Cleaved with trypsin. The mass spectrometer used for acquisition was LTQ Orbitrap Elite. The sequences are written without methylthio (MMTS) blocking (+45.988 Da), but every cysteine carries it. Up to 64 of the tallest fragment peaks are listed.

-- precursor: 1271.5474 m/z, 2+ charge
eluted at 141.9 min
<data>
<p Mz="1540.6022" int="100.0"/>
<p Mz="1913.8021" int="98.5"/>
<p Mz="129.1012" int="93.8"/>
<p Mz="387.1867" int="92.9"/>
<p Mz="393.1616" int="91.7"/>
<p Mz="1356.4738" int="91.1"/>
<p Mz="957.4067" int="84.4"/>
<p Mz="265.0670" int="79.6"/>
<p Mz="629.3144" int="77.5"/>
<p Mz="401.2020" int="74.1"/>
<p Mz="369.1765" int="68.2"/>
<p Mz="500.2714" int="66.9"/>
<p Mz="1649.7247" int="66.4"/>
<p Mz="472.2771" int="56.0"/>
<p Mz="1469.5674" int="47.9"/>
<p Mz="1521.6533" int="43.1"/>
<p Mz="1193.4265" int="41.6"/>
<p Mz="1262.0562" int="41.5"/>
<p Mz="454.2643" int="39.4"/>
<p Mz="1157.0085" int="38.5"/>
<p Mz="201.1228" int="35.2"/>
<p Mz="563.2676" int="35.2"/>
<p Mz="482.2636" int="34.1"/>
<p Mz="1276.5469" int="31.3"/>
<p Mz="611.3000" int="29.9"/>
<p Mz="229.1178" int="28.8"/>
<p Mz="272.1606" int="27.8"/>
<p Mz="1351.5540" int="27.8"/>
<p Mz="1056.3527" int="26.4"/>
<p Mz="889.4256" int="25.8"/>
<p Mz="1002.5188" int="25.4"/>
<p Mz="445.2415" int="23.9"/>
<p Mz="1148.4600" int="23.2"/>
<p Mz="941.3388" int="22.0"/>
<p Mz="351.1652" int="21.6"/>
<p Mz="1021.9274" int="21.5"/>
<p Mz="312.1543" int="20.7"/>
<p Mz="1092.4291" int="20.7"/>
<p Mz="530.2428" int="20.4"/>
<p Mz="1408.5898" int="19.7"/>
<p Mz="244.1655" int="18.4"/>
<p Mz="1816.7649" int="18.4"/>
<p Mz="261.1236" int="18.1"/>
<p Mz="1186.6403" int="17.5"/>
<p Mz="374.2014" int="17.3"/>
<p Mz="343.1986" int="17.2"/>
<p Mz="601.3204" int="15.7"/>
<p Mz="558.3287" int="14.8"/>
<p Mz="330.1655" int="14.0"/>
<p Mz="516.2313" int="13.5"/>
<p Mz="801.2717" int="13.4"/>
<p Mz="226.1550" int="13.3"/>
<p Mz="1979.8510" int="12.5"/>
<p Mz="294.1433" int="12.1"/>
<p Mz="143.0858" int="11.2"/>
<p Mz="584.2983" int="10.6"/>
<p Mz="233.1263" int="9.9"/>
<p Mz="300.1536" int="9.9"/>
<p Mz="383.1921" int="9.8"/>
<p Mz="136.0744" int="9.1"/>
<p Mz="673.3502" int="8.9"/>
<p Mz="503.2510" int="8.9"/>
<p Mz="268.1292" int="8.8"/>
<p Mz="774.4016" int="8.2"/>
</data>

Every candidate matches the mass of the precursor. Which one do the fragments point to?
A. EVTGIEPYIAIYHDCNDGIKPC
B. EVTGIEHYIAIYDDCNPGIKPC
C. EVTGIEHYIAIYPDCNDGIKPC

Option: A; peptide: EVTGIEPYIAIYHDCNDGIKPC.

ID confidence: 90%
Matched peaks: 136.07 [immonium Y] | 201.12 [a2] | 226.16 [KP internal] | 229.12 [b2] | 233.13 [PY-CO internal] | 261.12 [PY internal] | 265.07 [y2] | 272.16 [TGI internal] | 300.15 [GIE internal] | 312.15 [b3-H2O] | 330.17 [b3] | 369.18 [b4-H2O] | 387.19 [b4] | 393.16 [y3] | 401.20 [TGIE internal] | 445.24 [PYIA internal] | 472.28 [a5] | 482.26 [b5-H2O] | 500.27 [b5] | 503.25 [IEPY internal] | 558.33 [PYIAI internal] | 563.27 [y5] | 601.32 [a6] | 611.30 [b6-H2O] | 629.31 [b6] | 889.43 [b8] | 941.34 [y8] | 957.41 [y16^2+] | 1002.52 [b9] | 1021.93 [y17^2+] | 1056.35 [y9] | 1186.64 [b11] | 1193.43 [y10] | 1356.47 [y11] | 1469.57 [y12] | 1540.60 [y13] | 1816.76 [y15] | 1913.80 [y16] | 1979.85 [b17]